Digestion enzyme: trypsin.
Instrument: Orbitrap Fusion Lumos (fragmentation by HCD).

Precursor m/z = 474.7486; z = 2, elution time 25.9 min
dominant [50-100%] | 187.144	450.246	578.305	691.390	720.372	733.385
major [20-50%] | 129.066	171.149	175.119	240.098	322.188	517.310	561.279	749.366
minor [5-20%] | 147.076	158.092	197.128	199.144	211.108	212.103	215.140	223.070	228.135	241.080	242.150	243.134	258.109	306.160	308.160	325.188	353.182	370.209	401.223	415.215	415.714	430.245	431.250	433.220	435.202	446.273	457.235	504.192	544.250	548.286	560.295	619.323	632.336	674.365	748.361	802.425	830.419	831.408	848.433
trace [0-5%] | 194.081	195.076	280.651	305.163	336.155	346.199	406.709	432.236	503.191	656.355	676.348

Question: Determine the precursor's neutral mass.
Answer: 947.483 Da, found by subtracting 1.00728 from the m/z and multiplying the difference by 2.

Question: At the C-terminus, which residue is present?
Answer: R = arginine.

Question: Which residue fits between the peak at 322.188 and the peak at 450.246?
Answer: For a gap of 128.058, the match is glutamine (Q), with residue mass 128.059.

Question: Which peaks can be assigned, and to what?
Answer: y1-NH3 158.092 | y1 175.119 | b2-H2O 240.098 | b2-NH3 241.080 | internal-QL 242.150 | b2 258.109 | y2-NH3 305.163 | y2 322.188 | y5++ 346.199 | b3-H2O 353.182 | internal-QLQ 370.209 | y3-H2O 432.236 | y3-NH3 433.220 | y3 450.246 | y4-H2O 560.295 | y4-NH3 561.279 | y4 578.305 | y5-NH3 674.365 | y5 691.390 | y6-NH3 802.425

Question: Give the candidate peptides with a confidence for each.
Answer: EQLQQFR
Certainty: 99%
Probably co-isolated: VQTAIEMR (2+, m/z 474.25): b2 228.135 | y2 306.160 | y3 435.202 | y4 548.286 | y5 619.323 | y6 720.372 | y7 848.433